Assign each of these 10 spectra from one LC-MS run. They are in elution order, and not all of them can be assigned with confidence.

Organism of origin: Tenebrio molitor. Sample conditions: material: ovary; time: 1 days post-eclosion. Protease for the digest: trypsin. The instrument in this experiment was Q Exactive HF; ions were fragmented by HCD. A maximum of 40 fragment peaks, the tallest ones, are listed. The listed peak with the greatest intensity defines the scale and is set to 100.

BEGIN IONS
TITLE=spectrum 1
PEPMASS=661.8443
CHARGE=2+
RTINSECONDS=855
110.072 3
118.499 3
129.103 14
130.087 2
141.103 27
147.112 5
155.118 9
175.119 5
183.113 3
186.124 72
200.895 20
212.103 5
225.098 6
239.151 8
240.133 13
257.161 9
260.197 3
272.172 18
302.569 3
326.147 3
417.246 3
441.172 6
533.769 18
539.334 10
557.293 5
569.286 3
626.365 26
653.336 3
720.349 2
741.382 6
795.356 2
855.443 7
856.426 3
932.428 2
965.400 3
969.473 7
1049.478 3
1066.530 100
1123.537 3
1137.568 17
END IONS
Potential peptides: {"[+57.0215]-KAPNNDSPAVPR": 0.85}
Cleavages seen: 9 of 11
Fragment annotation: 175.119: y1, 272.172: y2, 539.334: y5, 626.365: y6, 741.382: y7, 855.443: y8, 969.473: y9, 1066.530: y10, 533.769: y10++, 1137.568: y11, 569.286: y11++, 186.124: b1, 257.161: b2, 239.151: b2-H2O, 240.133: b2-NH3, 653.336: precursor-NH3++, 212.103: PN internal, 326.147: PNN internal, 441.172: PNND internal

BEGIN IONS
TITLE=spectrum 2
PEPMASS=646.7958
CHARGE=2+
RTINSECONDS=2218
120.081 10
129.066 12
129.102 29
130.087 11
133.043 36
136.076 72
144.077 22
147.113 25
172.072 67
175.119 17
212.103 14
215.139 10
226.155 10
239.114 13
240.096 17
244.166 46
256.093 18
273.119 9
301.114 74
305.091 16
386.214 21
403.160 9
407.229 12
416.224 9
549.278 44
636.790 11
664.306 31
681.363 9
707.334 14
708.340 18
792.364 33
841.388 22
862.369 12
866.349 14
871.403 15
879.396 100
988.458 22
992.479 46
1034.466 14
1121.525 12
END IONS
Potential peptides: {"[+57.0215]-GGELSQDYGGPR": 0.70}
Fragment annotation: 175.119: y1, 386.214: y4, 549.278: y5, 664.306: y6, 792.364: y7, 879.396: y8, 992.479: y9, 1121.525: y10, 172.072: b2, 301.114: b3, 862.369: y8-NH3, 144.077: a2, 273.119: a3, 212.103: GGP internal, 136.076: Y immonium

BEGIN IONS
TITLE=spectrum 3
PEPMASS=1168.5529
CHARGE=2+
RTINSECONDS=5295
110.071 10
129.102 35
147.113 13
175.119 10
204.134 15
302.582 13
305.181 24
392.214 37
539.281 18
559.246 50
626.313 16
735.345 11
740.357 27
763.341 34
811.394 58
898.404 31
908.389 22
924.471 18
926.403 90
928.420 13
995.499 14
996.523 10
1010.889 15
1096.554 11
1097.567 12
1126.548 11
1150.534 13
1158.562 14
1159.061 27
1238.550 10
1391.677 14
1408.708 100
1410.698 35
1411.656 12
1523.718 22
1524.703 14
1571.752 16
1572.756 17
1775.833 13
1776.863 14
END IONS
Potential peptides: {"KSGGGGDGFYPGSATAIANSFSTGK selected as M+2": 0.99}
Cleavages seen: 14 of 24
Fragment annotation: 147.113: y1, 204.134: y2, 305.181: y3, 392.214: y4, 539.281: y5, 626.313: y6, 740.357: y7, 811.394: y8, 924.471: y9, 995.499: y10, 1096.554: y11, 1408.708: y15, 1571.752: y16, 1775.833: y18, 559.246: b7, 763.341: b9, 926.403: b10, 1238.550: b14, 1523.718: b17, 898.404: b20++, 129.102: y1-H2O, 1391.677: y15-NH3, 908.389: b10-H2O, 735.345: a9, 1158.562: precursor-H2O++, 1159.061: precursor-NH3++, 1097.567: y11 isotope, 1572.756: y16 isotope

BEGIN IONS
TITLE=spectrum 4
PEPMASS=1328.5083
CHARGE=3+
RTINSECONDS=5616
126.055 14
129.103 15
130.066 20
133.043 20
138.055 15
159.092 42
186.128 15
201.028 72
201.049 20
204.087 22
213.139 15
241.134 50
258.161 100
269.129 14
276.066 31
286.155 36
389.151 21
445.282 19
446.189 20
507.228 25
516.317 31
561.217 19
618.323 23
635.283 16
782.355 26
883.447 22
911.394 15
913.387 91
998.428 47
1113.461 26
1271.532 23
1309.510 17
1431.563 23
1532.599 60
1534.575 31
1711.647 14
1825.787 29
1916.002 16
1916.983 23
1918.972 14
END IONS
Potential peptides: {"WVC[+57.0215]DLEDDC[+57.0215]GDGSDEKDC[+57.0215]PPVTC[+57.0215]SADSEFQC[+57.0215]AEK selected as M+2": 0.90}
Cleavages seen: 13 of 33
Fragment annotation: 507.228: y4, 635.283: y5, 782.355: y6, 911.394: y7, 998.428: y8, 1113.461: y9, 1271.532: y11, 1431.563: y12, 1532.599: y13, 1825.787: y16, 913.387: y16++, 286.155: b2, 446.189: b3, 561.217: b4, 129.103: y1-H2O, 130.066: y2-NH3++, 258.161: a2, 276.066: C[+57.0215]D internal, 389.151: C[+57.0215]DL internal, 133.043: C(cam) immonium, 159.092: W immonium

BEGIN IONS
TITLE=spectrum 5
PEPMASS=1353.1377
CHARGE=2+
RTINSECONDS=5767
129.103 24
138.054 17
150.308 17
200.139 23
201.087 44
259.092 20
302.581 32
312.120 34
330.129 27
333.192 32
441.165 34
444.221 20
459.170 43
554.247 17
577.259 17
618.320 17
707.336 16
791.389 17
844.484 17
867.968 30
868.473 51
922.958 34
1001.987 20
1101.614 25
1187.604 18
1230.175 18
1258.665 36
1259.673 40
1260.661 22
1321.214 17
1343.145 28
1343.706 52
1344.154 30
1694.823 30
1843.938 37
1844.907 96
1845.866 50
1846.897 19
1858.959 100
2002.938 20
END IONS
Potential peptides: {"EEAEIEGTPTEEEPKELTLDEWK selected as M+3": 0.90}
Cleavages seen: 7 of 22
Fragment annotation: 333.192: y2, 577.259: y4, 791.389: y6, 1258.665: y10, 259.092: b2, 330.129: b3, 459.170: b4, 129.103: y1-H2O, 444.221: y3-H2O, 312.120: b3-H2O, 441.165: b4-H2O, 554.247: b5-H2O, 1259.673: y10 isotope

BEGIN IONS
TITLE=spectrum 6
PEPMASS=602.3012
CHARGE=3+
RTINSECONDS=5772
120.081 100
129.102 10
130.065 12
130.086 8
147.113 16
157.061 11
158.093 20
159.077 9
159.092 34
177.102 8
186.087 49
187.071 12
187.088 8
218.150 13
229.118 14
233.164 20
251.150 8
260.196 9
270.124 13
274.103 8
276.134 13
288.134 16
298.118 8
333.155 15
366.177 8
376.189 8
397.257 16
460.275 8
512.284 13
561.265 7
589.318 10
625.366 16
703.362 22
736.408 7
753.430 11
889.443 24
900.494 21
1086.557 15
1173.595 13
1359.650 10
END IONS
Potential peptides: {"[+57.0215]-AGFIDASGEFQLDHIK": 0.70}
Fragment annotation: 147.113: y1, 260.196: y2, 397.257: y3, 512.284: y4, 625.366: y5, 753.430: y6, 900.494: y7, 1086.557: y9, 1173.595: y10, 1359.650: y12, 186.087: b2, 333.155: b3, 561.265: b5, 129.102: y1-H2O, 130.086: y1-NH3, 736.408: y6-NH3, 158.093: a2, 159.077: AS internal, 187.071: DA internal, 229.118: ID internal, 251.150: HI internal, 274.103: DAS internal, 276.134: FQ internal, 366.177: LDH internal, 376.189: FID internal, 120.081: F immonium

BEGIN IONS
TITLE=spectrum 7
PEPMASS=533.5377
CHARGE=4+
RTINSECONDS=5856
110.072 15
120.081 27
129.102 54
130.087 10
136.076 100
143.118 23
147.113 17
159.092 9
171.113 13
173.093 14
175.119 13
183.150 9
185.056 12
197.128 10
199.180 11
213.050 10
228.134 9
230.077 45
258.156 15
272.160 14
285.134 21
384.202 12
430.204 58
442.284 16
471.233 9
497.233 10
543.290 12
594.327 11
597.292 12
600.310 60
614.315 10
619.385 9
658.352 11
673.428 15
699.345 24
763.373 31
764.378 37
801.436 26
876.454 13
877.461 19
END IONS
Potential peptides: {"FHVSLDVQQFKPEEISVK selected as M+1": 0.90}
Cleavages seen: 6 of 17
Fragment annotation: 147.113: y1, 801.436: y7, 285.134: b2, 384.202: b3, 471.233: b4, 699.345: b6, 129.102: y1-H2O, 130.087: y1-NH3, 658.352: y11-NH3++, 110.072: H immonium, 120.081: F immonium

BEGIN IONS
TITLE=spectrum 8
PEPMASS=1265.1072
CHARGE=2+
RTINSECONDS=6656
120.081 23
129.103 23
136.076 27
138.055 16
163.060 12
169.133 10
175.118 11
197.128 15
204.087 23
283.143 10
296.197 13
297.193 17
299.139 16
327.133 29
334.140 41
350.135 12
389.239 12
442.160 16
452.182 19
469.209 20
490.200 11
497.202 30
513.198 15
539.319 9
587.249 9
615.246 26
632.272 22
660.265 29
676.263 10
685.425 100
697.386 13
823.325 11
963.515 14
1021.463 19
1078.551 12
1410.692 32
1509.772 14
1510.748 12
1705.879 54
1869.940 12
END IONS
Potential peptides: {"FADYYYPVVFGGADYDPAKLEK selected as M+1": 0.90}
Cleavages seen: 10 of 21
Fragment annotation: 389.239: y3, 685.425: y6, 963.515: y8, 1078.551: y9, 1410.692: y13, 1509.772: y14, 1705.879: y16, 334.140: b3, 497.202: b4, 660.265: b5, 823.325: b6, 129.103: y1-H2O, 469.209: a4, 632.272: a5, 169.133: PV-CO internal, 197.128: PV internal, 296.197: PVV internal, 297.193: PAK internal, 299.139: YY-CO internal, 327.133: YY internal, 350.135: ADY internal, 442.160: DYY internal, 490.200: YYY internal, 513.198: ADYY internal, 539.319: PAKLE internal, 587.249: YYYP internal, 120.081: F immonium, 136.076: Y immonium

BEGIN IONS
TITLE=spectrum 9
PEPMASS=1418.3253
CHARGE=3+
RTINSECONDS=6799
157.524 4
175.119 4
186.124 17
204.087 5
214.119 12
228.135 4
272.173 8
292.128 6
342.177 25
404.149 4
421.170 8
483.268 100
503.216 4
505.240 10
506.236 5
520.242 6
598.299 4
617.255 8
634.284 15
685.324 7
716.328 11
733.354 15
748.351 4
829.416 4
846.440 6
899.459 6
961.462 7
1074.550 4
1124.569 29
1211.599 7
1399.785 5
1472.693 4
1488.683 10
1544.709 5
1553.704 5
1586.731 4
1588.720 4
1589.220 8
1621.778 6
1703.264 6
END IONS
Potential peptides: {"NVQYEVIDIAEPEN[+0.9840]EGLKDFMQTNC[+57.0215]TSPGATISDPNPR selected as M+2": 0.55, "NVQYEVIDIAEPENEGLKDFMQ[+0.9840]TNC[+57.0215]TSPGATISDPNPR selected as M+2": 0.15, "NVQYEVIDIAEPENEGLKDFMQTN[+0.9840]C[+57.0215]TSPGATISDPNPR selected as M+2": 0.10, "NVQYEVIDIAEPENEGLKDFMQTNC[+57.0215]TSPGATISDPNPR selected as M+3": 0.10}
The extra dalton could be deamidation or an isotope peak.
Fragment annotation (top candidate): 175.119: y1, 272.173: y2, 483.268: y4, 598.299: y5, 685.324: y6, 899.459: y8, 1124.569: y11, 1211.599: y12, 1472.693: y14, 1586.731: y15, 1553.704: y28++, 1589.220: y29++, 1703.264: y31++, 214.119: b2, 342.177: b3, 505.240: b4, 634.284: b5, 733.354: b6, 846.440: b7, 961.462: b8, 1074.550: b9, 617.255: b5-NH3, 716.328: b6-NH3, 829.416: b7-NH3, 186.124: a2, 228.135: VQ internal, 292.128: QY internal, 421.170: QYE internal, 520.242: VQYE internal

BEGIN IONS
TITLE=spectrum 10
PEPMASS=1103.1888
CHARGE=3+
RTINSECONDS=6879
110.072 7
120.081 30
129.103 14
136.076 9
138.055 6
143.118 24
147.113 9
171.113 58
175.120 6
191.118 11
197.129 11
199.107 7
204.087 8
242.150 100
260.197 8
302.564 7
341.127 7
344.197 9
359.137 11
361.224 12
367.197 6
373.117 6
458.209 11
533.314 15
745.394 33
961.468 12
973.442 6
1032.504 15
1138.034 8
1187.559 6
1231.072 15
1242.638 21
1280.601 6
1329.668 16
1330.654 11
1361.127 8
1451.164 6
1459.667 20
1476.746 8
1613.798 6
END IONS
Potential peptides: {"GIAFPTC[+57.0215]VSVNNC[+57.0215]IC[+57.0215]HFSPIASEPDC[+57.0215]ILK selected as M+1": 0.99}
Cleavages seen: 17 of 28
Fragment annotation: 147.113: y1, 260.197: y2, 533.314: y4, 745.394: y6, 961.468: y8, 1242.638: y11, 1329.668: y12, 1476.746: y13, 1613.798: y14, 1187.559: y20++, 1231.072: y21++, 1280.601: y22++, 1459.667: y25++, 171.113: b2, 242.150: b3, 1032.504: b10, 1138.034: b20++, 129.103: y1-H2O, 1451.164: y25-NH3++, 143.118: a2, 199.107: PT internal, 341.127: PTC[+57.0215]-H2O internal, 359.137: PTC[+57.0215] internal, 373.117: PDC[+57.0215] internal, 458.209: PTC[+57.0215]V internal, 110.072: H immonium, 120.081: F immonium